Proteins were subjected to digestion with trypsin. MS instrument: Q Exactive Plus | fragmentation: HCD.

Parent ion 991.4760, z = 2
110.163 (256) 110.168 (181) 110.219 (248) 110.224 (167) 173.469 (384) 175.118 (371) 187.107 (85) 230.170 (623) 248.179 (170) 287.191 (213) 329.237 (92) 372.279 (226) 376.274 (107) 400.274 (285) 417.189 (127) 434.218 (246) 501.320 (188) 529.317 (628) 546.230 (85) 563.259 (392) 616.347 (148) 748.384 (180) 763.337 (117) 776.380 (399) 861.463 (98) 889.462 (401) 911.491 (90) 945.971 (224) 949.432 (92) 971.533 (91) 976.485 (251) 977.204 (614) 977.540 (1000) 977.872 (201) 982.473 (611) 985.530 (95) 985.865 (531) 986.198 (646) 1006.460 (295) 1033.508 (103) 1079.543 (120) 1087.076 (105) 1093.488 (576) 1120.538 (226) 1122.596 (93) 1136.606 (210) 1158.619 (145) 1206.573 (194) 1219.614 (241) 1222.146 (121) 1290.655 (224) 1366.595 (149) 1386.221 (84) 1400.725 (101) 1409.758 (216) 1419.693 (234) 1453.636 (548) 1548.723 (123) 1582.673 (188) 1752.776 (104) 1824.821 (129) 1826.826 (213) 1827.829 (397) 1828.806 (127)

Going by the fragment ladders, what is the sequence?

With a charge of 2+, the precursor at m/z 991.4760 amounts to 1980.937 Da as a neutral molecule.

The y ladder begins at 19.018 (water plus a proton) and is read from the C-terminus:
y1 175.118: +156.100 = R
y3 434.218: +259.100 = possibly C(+57.02) + V, or M + Q
y4 563.259: +129.041 = E
y6 763.337: +200.078 = possibly A + E
y 949.432: +186.095 = possibly W, or S + V
y 1006.460: +57.028 = G
y 1093.488: +87.028 = S
y 1206.573: +113.085 = L/I
y 1366.595: +160.022 = C(+57.02)
y 1453.636: +87.041 = S
y 1582.673: +129.037 = E
Between the last y ion and the whole peptide (MH+): 399.27 = possibly A + V, or G + L/I, after taking off the terminal +229.16

b ions, from the N-terminus, starting at a proton (1.007):
b1 287.191: +286.184 = G with the terminal +229.16
b2 400.274: +113.083 = L/I
b3 529.317: +129.043 = E
b4 616.347: +87.030 = S
b5 776.380: +160.033 = C(+57.02)
b6 889.462: +113.082 = L/I
b7 976.485: +87.023 = S
b8 1033.508: +57.023 = G
b9 1120.538: +87.030 = S
b10 1219.614: +99.076 = V
b11 1290.655: +71.041 = A
b12 1419.693: +129.038 = E
b13 1548.723: +129.030 = E
From: last b ion; to: whole peptide (MH+ - H2O); difference: 415.21 = a gap that this step does not resolve

The steps fix (+229.16)-GLESC(+57.02)LSGSVAEE[gap 259.100]R, where a mass stands for residues that they leave open. L stands for leucine or isoleucine, which have the same mass.

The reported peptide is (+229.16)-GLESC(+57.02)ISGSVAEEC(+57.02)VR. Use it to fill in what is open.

C(+57.02)V accounts for the 259.100 gap (calc. 259.099).
Peptide mass: 1980.945 Da (calculated).

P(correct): 0.99
Fragment matches: 175.12 is y1; 434.22 is y3; 563.26 is y4; 763.34 is y6; 949.43 is y8; 1006.46 is y9; 1093.49 is y10; 1206.57 is y11; 1366.60 is y12; 1453.64 is y13; 1582.67 is y14; 287.19 is b1; 400.27 is b2; 529.32 is b3; 616.35 is b4; 776.38 is b5; 889.46 is b6; 976.49 is b7; 1033.51 is b8; 1120.54 is b9; 1219.61 is b10; 1290.66 is b11; 1419.69 is b12; 1548.72 is b13; 417.19 is y3-NH3; 546.23 is y4-NH3; 372.28 is a2; 501.32 is a3; 748.38 is a5; 861.46 is a6; 982.47 is precursor-H2O^2+; 187.11 is int(SV); 230.17 is cleaved tag